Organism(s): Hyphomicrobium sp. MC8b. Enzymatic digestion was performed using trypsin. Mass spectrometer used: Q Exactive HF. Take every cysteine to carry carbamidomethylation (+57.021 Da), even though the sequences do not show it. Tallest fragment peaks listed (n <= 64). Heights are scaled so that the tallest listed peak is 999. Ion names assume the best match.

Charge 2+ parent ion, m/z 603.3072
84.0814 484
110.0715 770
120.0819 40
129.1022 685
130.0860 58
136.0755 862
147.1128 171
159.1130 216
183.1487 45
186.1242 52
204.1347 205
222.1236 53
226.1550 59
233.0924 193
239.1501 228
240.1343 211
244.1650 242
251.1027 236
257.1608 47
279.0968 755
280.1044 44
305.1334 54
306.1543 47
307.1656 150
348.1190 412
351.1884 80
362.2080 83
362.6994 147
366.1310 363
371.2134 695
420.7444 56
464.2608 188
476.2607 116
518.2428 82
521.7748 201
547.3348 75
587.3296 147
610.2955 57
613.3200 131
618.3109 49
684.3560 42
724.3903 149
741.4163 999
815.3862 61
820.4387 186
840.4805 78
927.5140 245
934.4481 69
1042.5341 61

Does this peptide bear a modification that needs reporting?
None.

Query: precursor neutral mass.
1204.600 Da, from (m/z − 1.00728) × 2.

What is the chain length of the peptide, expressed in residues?
Residue count: 10.

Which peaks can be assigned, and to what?
y1 = 147.11 | y2 = 244.17 | y4 = 547.33 | y6 = 741.42 | y6^2 = 371.21 | y7 = 840.48 | y7^2 = 420.74 | y8 = 927.51 | y8^2 = 464.26 | y9 = 1042.53 | y9^2 = 521.77 | b2 = 279.10 | b3 = 366.13 | b7 = 815.39 | y1-18 = 129.10 | y1-17 = 130.09 | y2-18 = 226.16 | y5-17 = 587.33 | y6-17 = 724.39 | y6-17^2 = 362.70 | b3-18 = 348.12 | a2 = 251.10 | int HGR = 351.19 | imm(K-17) = 84.08 | imm(H) = 110.07 | imm(F) = 120.08 | imm(Y) = 136.08

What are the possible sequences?
YDSVHGRFPK (0.99)

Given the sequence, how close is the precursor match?
+0.8 ppm, based on a calculated m/z of 603.3067.

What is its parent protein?
Glyceraldehyde-3-phosphate dehydrogenase (SAMN04488557_0847, A0A1I7MZG2, Hyphomicrobium facile), residues 49 to 58.

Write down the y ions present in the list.
y1, y2, y4, y6, y7, y8 and y9.